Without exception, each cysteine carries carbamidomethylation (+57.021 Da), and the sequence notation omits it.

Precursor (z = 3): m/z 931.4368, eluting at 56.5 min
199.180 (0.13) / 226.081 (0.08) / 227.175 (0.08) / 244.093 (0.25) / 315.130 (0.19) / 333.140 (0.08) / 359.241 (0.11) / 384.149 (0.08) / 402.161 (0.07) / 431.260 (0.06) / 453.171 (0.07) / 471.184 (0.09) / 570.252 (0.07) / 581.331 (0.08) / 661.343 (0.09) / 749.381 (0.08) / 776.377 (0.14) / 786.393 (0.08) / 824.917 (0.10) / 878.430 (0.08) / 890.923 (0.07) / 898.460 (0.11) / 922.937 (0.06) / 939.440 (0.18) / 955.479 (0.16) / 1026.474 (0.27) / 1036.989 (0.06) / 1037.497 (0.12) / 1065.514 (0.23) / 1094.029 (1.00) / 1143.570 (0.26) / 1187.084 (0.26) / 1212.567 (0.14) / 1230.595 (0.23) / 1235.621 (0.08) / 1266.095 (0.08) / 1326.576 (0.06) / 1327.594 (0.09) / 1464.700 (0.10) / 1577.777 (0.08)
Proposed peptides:
  SSSASSVGGYNFALNDTQKEFQDLAR	strong
Mods: none; Error: -5.8 ppm; Matched intensity: 66%; Backbone bonds with an ion: 16 of 25; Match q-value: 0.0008; Taxon: Psylliodes chrysocephalus; Neutral mass: 2791.289 Da; Peptide ends: one end was not made by the enzyme
Peak identities:
- y(3), 359.241
- y(6), 749.381
- y(7), 878.430
- y(10), 1235.621
- y(12), 1464.700
- y(13), 1577.777
- y(14)++, 824.917
- y(15)++, 898.460
- y(16)++, 955.479
- y(17)++, 1036.989
- y(18)++, 1065.514
- y(19)++, 1094.029
- y(20)++, 1143.570
- y(21)++, 1187.084
- y(22)++, 1230.595
- y(23)++, 1266.095
- b(4), 333.140
- b(3)-H2O, 244.093
- b(4)-H2O, 315.130
- b(5)-H2O, 402.161
- y(17)++ M+1, 1037.497

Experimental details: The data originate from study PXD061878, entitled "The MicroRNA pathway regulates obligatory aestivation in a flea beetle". The sample under study is from Psylliodes chrysocephalus. Sample details: material: whole body, adult females (pool of 4). Protein cleavage by trypsin. Which instrument and fragmentation? Q Exactive and HCD.